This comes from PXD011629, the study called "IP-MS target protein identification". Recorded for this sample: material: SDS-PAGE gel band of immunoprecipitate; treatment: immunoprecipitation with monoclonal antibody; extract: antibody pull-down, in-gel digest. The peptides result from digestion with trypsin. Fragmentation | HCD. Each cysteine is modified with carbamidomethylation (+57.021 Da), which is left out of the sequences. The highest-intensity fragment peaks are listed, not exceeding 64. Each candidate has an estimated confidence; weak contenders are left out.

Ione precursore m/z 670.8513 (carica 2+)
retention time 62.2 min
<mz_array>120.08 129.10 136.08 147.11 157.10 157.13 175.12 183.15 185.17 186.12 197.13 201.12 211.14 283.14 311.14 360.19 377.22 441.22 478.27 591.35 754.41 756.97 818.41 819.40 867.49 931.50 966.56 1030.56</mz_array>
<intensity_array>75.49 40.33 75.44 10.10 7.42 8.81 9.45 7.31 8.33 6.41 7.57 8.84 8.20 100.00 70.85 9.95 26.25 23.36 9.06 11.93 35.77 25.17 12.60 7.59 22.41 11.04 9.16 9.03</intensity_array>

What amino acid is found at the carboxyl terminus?
Lysine [K].

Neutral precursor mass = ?
1339.688 Da, which is the difference m/z − 1.00728 multiplied by 2.

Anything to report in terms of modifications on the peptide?
Yes - oxidation on M9.

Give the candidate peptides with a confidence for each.
FYVLYTIFM[Oxidation]K (0.99)

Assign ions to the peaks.
  120.08 immonium F
  129.10 y(1)-H2O
  136.08 immonium Y
  147.11 y(1)
  283.14 a(2)
  311.14 b(2)
  377.22 y(3)-CH4SO
  441.22 y(3)
  591.35 y(5)-CH4SO
  754.41 y(6)-CH4SO
  818.41 y(6)
  867.49 y(7)-CH4SO
  931.50 y(7)
  966.56 y(8)-CH4SO
  1030.56 y(8)